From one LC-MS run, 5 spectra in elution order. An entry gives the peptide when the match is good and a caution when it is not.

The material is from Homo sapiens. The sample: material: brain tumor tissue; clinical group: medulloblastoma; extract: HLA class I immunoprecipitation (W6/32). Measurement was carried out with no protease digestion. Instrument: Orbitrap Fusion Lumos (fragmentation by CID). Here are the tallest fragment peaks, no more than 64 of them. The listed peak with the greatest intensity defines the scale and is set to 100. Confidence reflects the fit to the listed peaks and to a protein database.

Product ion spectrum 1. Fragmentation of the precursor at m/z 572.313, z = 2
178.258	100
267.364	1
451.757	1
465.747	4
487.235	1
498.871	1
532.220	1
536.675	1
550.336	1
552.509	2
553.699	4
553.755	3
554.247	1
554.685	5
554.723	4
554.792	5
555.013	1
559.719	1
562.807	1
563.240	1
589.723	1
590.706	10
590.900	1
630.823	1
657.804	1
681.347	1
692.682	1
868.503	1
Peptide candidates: no peptide assigned

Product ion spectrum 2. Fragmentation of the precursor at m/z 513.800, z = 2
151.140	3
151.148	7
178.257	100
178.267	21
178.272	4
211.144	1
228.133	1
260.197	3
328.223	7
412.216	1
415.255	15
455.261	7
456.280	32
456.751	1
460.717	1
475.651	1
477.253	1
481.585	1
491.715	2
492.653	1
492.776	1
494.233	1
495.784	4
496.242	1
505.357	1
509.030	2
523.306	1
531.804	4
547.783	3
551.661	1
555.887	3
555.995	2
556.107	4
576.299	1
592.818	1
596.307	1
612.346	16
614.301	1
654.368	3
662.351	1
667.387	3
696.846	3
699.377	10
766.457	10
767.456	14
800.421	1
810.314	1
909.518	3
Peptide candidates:
#1 KQQNISPLV | 65%
Matched peaks: y3 at 328.223; y4 at 415.255; b8^2 at 455.261; b5 at 612.346; b6 at 699.377; b8 at 909.518

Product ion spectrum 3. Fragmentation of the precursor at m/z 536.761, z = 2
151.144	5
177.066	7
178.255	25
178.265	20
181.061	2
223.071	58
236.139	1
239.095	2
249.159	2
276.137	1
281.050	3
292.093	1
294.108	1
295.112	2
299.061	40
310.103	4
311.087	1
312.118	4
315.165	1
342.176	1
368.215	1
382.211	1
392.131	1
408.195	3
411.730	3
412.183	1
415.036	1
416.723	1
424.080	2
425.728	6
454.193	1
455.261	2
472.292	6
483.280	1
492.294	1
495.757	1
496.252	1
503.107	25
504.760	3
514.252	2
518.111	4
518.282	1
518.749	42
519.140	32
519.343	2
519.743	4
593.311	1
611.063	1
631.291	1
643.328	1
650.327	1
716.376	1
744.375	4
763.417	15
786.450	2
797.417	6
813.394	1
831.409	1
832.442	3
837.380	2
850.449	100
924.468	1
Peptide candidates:
#1 FAGFNLLSCT | 50%
Matched peaks: y2 at 223.071; b3 at 276.137; y3-H2O at 292.093; y3 at 310.103; b6 at 650.327; b7 at 763.417; b8-H2O at 832.442; y8-NH3 at 837.380; b8 at 850.449

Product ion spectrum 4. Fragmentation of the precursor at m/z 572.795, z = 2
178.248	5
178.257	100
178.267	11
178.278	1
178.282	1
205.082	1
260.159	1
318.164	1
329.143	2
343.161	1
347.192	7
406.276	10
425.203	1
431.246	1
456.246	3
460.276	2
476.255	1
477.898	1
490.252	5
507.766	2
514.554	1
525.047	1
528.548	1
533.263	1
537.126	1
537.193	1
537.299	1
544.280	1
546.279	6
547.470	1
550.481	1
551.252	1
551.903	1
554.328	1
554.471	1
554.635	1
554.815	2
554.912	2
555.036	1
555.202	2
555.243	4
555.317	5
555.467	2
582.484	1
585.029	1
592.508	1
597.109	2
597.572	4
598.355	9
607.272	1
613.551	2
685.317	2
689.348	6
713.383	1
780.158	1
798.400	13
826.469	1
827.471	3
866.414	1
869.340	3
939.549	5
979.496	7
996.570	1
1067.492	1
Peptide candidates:
#1 DVQINDISLQ | 85%
Theoretical neutral mass: 1143.5772 Da
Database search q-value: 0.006
Matched peaks: y2 at 260.159; b3 at 343.161; y3 at 347.192; b4 at 456.246; y4 at 460.276; b6 at 685.317; y6 at 689.348; b7 at 798.400
Apparently also in the isolation window: NEKILDILGE, charge 2, m/z 572.32; its peaks: y2 at 205.082; y3 at 318.164; y5 at 546.279; b5 at 598.355; b6 at 713.383; b7 at 826.469; b8 at 939.549; b9 at 996.570

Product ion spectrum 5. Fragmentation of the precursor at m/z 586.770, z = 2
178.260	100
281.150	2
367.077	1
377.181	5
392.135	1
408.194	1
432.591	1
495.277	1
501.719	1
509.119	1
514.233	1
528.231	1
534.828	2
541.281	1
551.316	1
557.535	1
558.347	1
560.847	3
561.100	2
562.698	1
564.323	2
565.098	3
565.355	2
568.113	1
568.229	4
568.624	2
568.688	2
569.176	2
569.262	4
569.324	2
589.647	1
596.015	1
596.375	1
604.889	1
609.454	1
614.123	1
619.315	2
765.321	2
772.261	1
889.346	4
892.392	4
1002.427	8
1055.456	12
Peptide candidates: no confident match